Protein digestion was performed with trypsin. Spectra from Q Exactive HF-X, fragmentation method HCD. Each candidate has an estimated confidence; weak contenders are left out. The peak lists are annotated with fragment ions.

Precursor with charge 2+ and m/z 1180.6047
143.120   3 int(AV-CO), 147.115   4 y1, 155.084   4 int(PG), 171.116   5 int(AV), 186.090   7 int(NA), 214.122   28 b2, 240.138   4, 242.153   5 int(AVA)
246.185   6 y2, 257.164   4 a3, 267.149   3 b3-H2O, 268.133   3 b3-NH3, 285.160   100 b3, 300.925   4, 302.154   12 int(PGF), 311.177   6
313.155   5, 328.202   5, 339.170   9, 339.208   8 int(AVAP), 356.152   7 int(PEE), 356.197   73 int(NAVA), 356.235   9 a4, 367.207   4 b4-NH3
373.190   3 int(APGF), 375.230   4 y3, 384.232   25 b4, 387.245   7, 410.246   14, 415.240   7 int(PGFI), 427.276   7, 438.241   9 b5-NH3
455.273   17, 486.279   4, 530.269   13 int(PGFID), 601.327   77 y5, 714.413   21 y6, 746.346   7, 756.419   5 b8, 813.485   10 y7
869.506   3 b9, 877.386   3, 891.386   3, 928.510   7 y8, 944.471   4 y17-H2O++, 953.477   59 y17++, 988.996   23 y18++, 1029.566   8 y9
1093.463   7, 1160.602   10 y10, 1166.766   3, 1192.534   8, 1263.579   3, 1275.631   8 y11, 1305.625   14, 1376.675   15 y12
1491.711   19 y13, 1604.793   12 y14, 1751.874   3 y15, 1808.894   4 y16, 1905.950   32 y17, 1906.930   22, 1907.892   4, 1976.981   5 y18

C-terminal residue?
The residue is lysine (K).

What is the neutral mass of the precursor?
Applying (m/z − 1.00728) × 2 yields 2359.195 Da.

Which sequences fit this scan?
* VNAVAPGFIDTDMTDVLPEEVK 0.99